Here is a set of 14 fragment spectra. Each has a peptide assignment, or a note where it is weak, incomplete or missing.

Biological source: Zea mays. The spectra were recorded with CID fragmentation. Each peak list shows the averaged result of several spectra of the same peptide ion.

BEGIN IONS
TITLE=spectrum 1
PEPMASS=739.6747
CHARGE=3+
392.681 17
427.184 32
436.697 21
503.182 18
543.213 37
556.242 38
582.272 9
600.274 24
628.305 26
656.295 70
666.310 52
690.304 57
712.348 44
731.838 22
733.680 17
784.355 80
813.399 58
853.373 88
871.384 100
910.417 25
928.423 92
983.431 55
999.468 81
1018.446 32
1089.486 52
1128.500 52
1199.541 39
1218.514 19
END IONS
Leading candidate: HEEFLQSFAEADTLDEAHK [99%]
Fragment ions:
392.681 b6^2
427.184 b7-18^2
543.213 b4
556.242 y10-17^2
600.274 y11^2
628.305 a5
656.295 b5
712.348 y6
784.355 b6
813.399 y7
853.373 b7-18
871.384 b7
910.417 y8-18
928.423 y8
999.468 y9
1018.446 b8
1089.486 b9
1128.500 y10
1199.541 y11
1218.514 b10

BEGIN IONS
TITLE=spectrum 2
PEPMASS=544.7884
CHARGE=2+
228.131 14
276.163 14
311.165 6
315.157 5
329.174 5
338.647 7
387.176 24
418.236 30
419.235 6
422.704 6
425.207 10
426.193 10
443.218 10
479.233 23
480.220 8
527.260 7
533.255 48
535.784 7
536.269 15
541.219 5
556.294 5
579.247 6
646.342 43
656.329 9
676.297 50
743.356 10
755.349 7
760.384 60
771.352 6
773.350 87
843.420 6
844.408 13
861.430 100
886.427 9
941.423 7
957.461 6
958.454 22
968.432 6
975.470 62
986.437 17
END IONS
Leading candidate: INTNLDAATR [99%]
Fragment ions:
228.131 b2
276.163 y2
311.165 b3-18
329.174 b3
418.236 y4
419.235 y4 13C
422.704 y8-17^2
425.207 b4-18
426.193 b4-17
443.218 b4
479.233 y9-18^2
533.255 y5
536.269 parent-17^2
646.342 y6
743.356 y7-17
760.384 y7
843.420 y8-18
844.408 y8-17
861.430 y8
957.461 y9-18
975.470 y9

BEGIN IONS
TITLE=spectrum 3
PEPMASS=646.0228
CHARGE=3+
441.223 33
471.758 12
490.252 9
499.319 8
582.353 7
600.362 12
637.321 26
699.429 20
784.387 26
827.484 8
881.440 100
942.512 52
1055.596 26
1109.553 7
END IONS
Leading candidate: KLGTVTVQDLPFFDTVR [99%]
Fragment ions:
441.223 y7^2
471.758 b9^2
490.252 y4
499.319 b5
582.353 b6-18
600.362 b6
637.321 y5
699.429 b7
784.387 y6
827.484 b8
881.440 y7
942.512 b9
1055.596 b10
1109.553 y9

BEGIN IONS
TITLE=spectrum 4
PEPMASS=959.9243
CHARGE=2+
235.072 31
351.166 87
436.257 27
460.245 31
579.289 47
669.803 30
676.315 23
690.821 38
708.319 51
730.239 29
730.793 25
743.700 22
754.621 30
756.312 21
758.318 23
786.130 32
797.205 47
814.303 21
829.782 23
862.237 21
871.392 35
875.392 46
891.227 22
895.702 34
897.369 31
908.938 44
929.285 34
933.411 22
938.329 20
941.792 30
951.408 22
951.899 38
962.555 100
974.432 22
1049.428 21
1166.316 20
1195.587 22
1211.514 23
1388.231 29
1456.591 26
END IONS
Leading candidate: HNVIDEYDEQSEVADR [90%]
Fragment ions:
235.072 b2-17
351.166 b3
460.245 y4
579.289 b5
676.315 y6
708.319 b6
871.392 b7
933.411 y8
951.408 parent-17^2
951.899 parent-17^2 13C
1211.514 y10

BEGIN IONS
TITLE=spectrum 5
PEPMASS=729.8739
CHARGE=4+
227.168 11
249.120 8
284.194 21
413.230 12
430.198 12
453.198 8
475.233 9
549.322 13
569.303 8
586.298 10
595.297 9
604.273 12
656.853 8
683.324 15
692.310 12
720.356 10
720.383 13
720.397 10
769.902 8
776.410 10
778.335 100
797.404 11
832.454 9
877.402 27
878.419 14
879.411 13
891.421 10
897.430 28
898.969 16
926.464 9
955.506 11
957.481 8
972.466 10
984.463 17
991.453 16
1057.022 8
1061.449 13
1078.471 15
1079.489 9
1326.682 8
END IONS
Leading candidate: ILGLEDYGIVHQ[Deamidated]LVTSVSNVSSEYHR [90%]
Fragment ions:
227.168 b2
284.194 b3
413.230 internal LGLE
430.198 y7-18^2
475.233 y3
604.273 y4
683.324 y12^2
776.410 b14^2
778.335 y6
877.402 y7
878.419 y23^3
897.430 y24^3
991.453 y8
1057.022 y19^2
1061.449 y9-17
1078.471 y9
1079.489 y9 13C

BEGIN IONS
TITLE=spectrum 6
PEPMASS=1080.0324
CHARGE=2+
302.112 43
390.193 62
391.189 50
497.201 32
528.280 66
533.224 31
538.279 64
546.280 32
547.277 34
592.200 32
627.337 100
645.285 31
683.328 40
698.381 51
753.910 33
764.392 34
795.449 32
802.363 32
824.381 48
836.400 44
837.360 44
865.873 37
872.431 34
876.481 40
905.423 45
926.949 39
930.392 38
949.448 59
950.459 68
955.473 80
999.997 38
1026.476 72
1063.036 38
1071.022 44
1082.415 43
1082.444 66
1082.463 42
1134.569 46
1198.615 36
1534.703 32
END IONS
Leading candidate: GVAGTAAVAQEAATANTEGVAGVGS [90%]
Fragment ions:
390.193 y5
528.280 b7
546.280 y7
627.337 b8
698.381 b9
955.473 b11
1071.022 parent-18^2

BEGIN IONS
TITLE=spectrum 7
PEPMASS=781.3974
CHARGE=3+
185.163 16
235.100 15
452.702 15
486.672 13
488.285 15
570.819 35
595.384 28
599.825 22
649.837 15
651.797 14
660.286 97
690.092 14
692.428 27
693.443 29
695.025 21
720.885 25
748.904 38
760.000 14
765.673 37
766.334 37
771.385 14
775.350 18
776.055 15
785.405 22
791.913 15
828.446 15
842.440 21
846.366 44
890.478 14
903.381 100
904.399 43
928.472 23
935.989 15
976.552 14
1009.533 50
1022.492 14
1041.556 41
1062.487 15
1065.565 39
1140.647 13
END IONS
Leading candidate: KN[Deamidated]GFGNLPVIVGEIGWPTDGDR [80%]; else KNGFGN[Deamidated]LPVIVGEIGWPTDGDR [10%]
Too few site-determining ions to place the modification firmly.
Fragment ions, assuming the first:
570.819 b11^2
660.286 y6
748.904 b15^2
846.366 y7
890.478 b17^2
903.381 y8
904.399 y8 13C
928.472 b9
1041.556 b10
1140.647 b11

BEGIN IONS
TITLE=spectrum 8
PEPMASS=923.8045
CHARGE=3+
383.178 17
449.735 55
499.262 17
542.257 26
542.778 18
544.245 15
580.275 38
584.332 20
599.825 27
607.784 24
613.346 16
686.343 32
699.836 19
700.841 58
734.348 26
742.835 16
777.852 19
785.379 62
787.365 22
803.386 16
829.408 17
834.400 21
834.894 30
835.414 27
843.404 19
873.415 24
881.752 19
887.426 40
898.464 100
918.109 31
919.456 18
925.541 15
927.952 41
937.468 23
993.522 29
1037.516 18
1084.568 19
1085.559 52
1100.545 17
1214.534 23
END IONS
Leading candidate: KFEHVGQEMAGLASSLSVISQASHQK [90%]
Fragment ions:
449.735 y8^2
499.262 y4
542.257 b4
542.778 y10^2
607.784 b11^2
686.343 y13^2
699.836 b13^2
734.348 b14-18^2
777.852 b15-18^2
785.379 y7
834.400 b16-18^2
834.894 b16-17^2
843.404 b16^2
898.464 y8
918.109 parent-17^3
927.952 b18-17^2
937.468 b8-18
1084.568 y10
1100.545 b21^2
1214.534 b11

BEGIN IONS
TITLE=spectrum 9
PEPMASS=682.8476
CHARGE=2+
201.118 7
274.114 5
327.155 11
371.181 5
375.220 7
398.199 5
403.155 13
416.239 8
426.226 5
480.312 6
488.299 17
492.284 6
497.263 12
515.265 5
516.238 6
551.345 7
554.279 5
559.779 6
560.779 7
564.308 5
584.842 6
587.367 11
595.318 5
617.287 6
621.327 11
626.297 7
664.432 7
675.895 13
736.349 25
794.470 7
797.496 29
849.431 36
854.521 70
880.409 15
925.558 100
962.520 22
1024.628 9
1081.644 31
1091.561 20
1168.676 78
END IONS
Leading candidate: LC[Carbamidomethyl]ELLDEAFVR [99%]
Fragment ions:
274.114 b2
403.155 b3
492.284 y4
516.238 b4
617.287 y10-18^2
621.327 y5
626.297 y10^2
736.349 y6
849.431 y7
962.520 y8
1091.561 y9

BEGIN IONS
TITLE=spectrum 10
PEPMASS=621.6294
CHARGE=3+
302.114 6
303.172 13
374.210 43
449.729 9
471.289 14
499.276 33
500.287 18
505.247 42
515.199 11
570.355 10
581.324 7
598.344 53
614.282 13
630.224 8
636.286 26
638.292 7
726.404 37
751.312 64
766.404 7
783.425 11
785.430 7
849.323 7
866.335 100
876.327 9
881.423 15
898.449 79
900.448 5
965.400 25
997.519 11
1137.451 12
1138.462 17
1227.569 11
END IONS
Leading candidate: KEQIVQGDVDDMMAQR [99%]
Fragment ions:
303.172 y2
374.210 y3
449.729 b8^2
471.289 a4
499.276 b4
500.287 b4 13C
505.247 y4
570.355 a5
581.324 b5-17
598.344 b5
614.282 b11^2
636.286 y5
726.404 b6
751.312 y6
766.404 b7-17
783.425 b7
866.335 y7
881.423 b8-17
898.449 b8
965.400 y8
997.519 b9
1137.451 y10
1138.462 y10 13C
1227.569 b11

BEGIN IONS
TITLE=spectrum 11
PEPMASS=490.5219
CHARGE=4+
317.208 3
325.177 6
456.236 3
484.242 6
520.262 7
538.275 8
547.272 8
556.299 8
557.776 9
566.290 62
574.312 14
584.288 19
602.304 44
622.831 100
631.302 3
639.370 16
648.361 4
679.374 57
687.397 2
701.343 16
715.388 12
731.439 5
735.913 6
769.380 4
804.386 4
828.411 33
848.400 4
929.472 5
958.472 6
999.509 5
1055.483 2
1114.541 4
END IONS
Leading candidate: KTDGSILLFRPEENAIR [90%]
Fragment ions:
484.242 y8-17^2
557.776 y9-17^2
566.290 y9^2
574.312 a6
584.288 b6-18
602.304 b6
622.831 y10^2
679.374 b12^2
687.397 a7
715.388 b7
735.913 y12^2
828.411 y7
1114.541 y9-17

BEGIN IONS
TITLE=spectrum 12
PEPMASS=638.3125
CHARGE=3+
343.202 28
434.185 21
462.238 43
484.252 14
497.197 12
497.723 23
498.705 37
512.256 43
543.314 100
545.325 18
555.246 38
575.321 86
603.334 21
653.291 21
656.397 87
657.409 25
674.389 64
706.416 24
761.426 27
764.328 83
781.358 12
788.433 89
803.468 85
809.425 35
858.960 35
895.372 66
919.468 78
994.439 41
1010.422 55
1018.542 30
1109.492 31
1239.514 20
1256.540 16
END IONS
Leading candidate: KFAEC[Carbamidomethyl]QMVMNVLWTR [99%]
Fragment ions:
462.238 y3
497.723 b8^2
575.321 y4
674.389 y5
764.328 b6
788.433 y6
895.372 b7
919.468 y7
994.439 b8
1018.542 y8
1239.514 b10

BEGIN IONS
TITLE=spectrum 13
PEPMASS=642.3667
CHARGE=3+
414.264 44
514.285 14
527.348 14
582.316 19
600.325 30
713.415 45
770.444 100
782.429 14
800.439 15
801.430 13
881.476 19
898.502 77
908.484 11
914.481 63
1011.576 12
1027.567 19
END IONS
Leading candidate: KVSSPTISNIQGWLPGLK [90%]
Fragment ions:
414.264 y4
514.285 b10^2
527.348 y5
582.316 b6-18
600.325 b6
713.415 b7
770.444 y7
782.429 b8-18
800.439 b8
801.430 b8 13C
881.476 y8-17
898.502 y8
914.481 b9
1011.576 y9
1027.567 b10

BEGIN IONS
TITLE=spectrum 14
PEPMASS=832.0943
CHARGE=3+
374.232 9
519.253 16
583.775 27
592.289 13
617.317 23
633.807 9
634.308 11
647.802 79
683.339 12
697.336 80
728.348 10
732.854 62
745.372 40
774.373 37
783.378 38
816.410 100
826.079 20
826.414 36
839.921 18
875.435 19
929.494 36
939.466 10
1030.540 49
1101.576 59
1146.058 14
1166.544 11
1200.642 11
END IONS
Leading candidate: HLSHAYGSLAEQVATIAQNEGLGK [90%]
Fragment ions:
374.232 y4
519.253 b10^2
583.775 b11^2
617.317 y6
647.802 b12^2
697.336 b13^2
728.348 y7-17
732.854 b14^2
745.372 y7
774.373 b15-18^2
783.378 b15^2
816.410 y8
826.079 parent-18^3
826.414 parent-17^3
839.921 b16^2
875.435 b17^2
929.494 y9
939.466 b18^2
1030.540 y10
1101.576 y11
1146.058 b22^2
1166.544 b11
1200.642 y12